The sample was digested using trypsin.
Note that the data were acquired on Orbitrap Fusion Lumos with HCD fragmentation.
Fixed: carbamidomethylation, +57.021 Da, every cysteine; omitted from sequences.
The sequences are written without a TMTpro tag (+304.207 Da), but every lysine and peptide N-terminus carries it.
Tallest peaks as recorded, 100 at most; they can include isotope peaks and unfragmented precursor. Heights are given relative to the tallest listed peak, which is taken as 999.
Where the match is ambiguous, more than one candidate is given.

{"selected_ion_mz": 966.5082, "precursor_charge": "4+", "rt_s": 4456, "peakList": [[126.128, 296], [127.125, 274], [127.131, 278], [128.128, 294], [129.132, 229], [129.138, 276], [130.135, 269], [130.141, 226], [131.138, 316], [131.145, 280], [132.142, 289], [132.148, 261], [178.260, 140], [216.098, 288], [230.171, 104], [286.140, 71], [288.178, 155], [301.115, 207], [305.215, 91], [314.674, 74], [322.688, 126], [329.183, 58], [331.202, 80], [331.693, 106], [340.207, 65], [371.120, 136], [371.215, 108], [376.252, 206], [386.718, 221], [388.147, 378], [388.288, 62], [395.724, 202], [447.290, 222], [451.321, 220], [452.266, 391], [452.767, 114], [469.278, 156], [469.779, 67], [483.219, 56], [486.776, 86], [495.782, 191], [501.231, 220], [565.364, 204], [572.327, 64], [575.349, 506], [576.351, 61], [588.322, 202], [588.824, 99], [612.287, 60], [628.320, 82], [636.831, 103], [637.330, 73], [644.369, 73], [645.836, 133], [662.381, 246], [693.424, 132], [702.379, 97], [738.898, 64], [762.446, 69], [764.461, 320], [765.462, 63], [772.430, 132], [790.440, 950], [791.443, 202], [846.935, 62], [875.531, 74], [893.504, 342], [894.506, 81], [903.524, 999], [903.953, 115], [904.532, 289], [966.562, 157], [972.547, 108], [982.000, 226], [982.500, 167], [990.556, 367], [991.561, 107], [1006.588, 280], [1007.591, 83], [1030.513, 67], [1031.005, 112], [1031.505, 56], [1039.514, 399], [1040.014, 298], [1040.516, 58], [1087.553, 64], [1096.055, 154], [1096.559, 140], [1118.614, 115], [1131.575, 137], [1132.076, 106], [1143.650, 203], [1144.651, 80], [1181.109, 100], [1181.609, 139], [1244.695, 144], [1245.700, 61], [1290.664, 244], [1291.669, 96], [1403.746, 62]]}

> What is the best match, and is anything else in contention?
AAQSQLSQGDLVVAIDGVNTDTMTHLEAQNK
Confidence: confident, 99%

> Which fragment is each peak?
126.128 = reporter ion; 127.125 = reporter ion; 127.131 = reporter ion; 128.128 = reporter ion; 129.132 = reporter ion; 129.138 = reporter ion; 130.135 = reporter ion; 130.141 = reporter ion; 131.138 = reporter ion; 131.145 = reporter ion; 132.142 = reporter ion; 132.148 = reporter ion; 216.098 = int. QS; 286.140 = int. GDL; 301.115 = int. QGD; 305.215 = tag ion; 329.183 = int. SQL; 376.252 = b1; 388.147 = int. SQGD; 447.290 = b2; 451.321 = y1; 565.364 = y2; 572.327 = y7++; 575.349 = b3; 576.351 = b3 isotope; 644.369 = b4-H2O; 662.381 = b4; 693.424 = y3; 738.898 = y10++; 762.446 = a5; 764.461 = y4; 765.462 = y4 isotope; 772.430 = b5-H2O; 790.440 = b5; 791.443 = b5 isotope; 846.935 = y12++; 875.531 = a6; 893.504 = y5; 894.506 = y5 isotope; 903.524 = b6; 903.953 = y13++; 904.532 = b6 isotope; 972.547 = b7-H2O; 982.000 = y15++; 982.500 = y15++ isotope; 990.556 = b7; 991.561 = b7 isotope; 1006.588 = y6; 1007.591 = y6 isotope; 1030.513 = y16-H2O++; 1031.005 = y16-NH3++; 1031.505 = y16-NH3++ isotope; 1039.514 = y16++; 1040.014 = y16++ isotope; 1040.516 = y16++ 2nd isotope; 1096.055 = y17++; 1096.559 = y17++ isotope; 1118.614 = b8; 1131.575 = y18++; 1132.076 = y18++ isotope; 1143.650 = y7; 1144.651 = y7 isotope; 1181.109 = y19++; 1181.609 = y19++ isotope; 1244.695 = y8; 1245.700 = y8 isotope; 1290.664 = b10; 1291.669 = b10 isotope; 1403.746 = b11

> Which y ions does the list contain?
y1, y2, y3, y4, y5, y6, y7, y8, y10, y12, y13, y15, y16, y17, y18 and y19.

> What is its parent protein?
LIM domain-binding protein 3 (Ldb3, Q9JKS4), residues 38 to 68.

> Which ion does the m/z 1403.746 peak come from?
The signal at m/z 1403.746 corresponds to b11, namely the first 11 residues (AAQSQLSQGDL), charge 1+.

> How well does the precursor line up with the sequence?
Theory gives m/z 966.5080; the error is then +0.2 ppm.